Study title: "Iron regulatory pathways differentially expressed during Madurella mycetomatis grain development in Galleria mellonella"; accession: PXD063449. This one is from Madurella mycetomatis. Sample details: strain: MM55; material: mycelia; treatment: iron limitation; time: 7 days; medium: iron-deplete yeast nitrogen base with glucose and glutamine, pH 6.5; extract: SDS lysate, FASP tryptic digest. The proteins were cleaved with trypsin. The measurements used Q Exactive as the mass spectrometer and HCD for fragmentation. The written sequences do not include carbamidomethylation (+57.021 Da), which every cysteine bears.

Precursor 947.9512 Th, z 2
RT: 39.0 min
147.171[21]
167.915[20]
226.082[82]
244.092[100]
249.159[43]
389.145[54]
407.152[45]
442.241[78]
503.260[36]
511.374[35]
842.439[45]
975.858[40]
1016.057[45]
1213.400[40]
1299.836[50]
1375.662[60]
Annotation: 442.241 [y4] | 842.439 [y8] | 1375.662 [y14] | 244.092 [b2 +EN] | 407.152 [b3 +Y] | 226.082 [b2-H2O] | 389.145 [b3-H2O]
Assignment: ENYLGFNSGATLADHSAK - probable, 90%
Mods: none
Monoisotopic mass: 1893.8857 Da
Share of listed intensity explained: 58%
Source protein: Glucan endo-1,3-beta-glucosidase eglC (MMYC01_201079, A0A175WFQ3)
Location: 20-37
Neutral mass: 1893.888 Da
Termini: one end was not made by the enzyme
Order not shown by the fragments: E1-N2, G5-A10, T11-D14, H15-K18